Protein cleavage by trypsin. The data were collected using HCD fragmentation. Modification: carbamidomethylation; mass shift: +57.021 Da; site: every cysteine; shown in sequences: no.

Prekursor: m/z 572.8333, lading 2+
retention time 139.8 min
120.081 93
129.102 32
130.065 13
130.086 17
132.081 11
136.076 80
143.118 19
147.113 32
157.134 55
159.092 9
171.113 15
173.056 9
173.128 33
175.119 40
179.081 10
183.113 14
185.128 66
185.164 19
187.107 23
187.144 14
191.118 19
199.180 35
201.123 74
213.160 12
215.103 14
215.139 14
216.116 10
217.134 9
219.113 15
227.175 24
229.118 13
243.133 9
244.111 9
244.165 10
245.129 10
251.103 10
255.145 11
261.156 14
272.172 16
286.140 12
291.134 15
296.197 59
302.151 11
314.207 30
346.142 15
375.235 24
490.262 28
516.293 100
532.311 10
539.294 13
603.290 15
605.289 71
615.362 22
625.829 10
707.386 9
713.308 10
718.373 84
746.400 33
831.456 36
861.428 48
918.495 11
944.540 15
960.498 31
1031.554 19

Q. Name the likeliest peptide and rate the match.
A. LSLLLN(deam)DISR - 0.99

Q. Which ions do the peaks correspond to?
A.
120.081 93 n/a
129.102 32 n/a
130.065 13 n/a
130.086 17 n/a
132.081 11 n/a
136.076 80 n/a
143.118 19 n/a
147.113 32 n/a
157.134 55 n/a
159.092 9 n/a
171.113 15 n/a
173.056 9 n/a
173.128 33 a2
175.119 40 y1
179.081 10 n/a
183.113 14 b2-18
185.128 66 n/a
185.164 19 n/a
187.107 23 n/a
187.144 14 n/a
191.118 19 n/a
199.180 35 n/a
201.123 74 b2
213.160 12 n/a
215.103 14 n/a
215.139 14 n/a
216.116 10 n/a
217.134 9 n/a
219.113 15 n/a
227.175 24 n/a
229.118 13 n/a
243.133 9 n/a
244.111 9 n/a
244.165 10 n/a
245.129 10 n/a
251.103 10 n/a
255.145 11 n/a
261.156 14 n/a
272.172 16 n/a
286.140 12 n/a
291.134 15 n/a
296.197 59 b3-18
302.151 11 n/a
314.207 30 b3
346.142 15 n/a
375.235 24 y3
490.262 28 y4
516.293 100 y9^2+
532.311 10 n/a
539.294 13 n/a
603.290 15 n/a
605.289 71 y5
615.362 22 n/a
625.829 10 n/a
707.386 9 n/a
713.308 10 n/a
718.373 84 y6
746.400 33 n/a
831.456 36 y7
861.428 48 n/a
918.495 11 n/a
944.540 15 y8
960.498 31 n/a
1031.554 19 n/a

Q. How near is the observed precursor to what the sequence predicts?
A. The theoretical m/z is 572.8322, which gives an error of +1.8 ppm.